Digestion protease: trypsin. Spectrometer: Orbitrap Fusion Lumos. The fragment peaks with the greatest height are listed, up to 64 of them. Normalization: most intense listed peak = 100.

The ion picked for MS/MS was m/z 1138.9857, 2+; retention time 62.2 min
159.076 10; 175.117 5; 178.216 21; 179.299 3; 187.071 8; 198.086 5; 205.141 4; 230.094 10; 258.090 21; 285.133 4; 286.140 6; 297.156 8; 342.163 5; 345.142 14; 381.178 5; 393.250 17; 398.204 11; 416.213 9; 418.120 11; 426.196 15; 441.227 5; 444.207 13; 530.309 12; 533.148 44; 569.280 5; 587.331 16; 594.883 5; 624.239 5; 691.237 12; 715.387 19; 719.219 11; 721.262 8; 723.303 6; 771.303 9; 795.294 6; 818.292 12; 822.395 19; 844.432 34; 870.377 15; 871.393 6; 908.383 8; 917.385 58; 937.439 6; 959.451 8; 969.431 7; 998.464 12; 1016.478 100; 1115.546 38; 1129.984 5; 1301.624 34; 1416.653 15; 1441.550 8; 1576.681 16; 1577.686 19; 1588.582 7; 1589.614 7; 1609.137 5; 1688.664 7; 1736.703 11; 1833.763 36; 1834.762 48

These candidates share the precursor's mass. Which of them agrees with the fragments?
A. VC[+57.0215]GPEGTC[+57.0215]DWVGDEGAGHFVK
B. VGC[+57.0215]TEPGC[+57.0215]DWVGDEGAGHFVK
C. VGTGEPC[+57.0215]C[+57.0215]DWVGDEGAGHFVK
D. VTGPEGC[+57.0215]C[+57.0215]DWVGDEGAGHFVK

The answer is C.

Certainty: 99%
Peak annotations:
- 1016.478: y10
- 917.385: y16²⁺
- 1834.762: y16+i
- 533.148: internal PC[+57.0215]C[+57.0215]D
- 1115.546: y11
- 1833.763: y16
- 844.432: y8
- 1301.624: y12
- 258.090: internal PC[+57.0215]
- 715.387: y7
- 1577.686: y14+i
- 393.250: y3
- 1576.681: y14
- 587.331: y5
- 426.196: b5-H2O
- 1416.653: y13
- 345.142: internal GTGE
- 444.207: b5
- 818.292: internal PC[+57.0215]C[+57.0215]DWV
- 530.309: y4
- 998.464: y10-H2O
- 1736.703: y15
- 418.120: internal PC[+57.0215]C[+57.0215]
- 230.094: internal PC[+57.0215]-CO
- 159.076: internal GT
- 416.213: a5
- 297.156: b4-H2O
- 908.383: y16-H2O²⁺
- 187.071: internal GE
- 959.451: y9
- 441.227: internal GHFV
- 1129.984: precursor-H2O²⁺
- 285.133: internal HF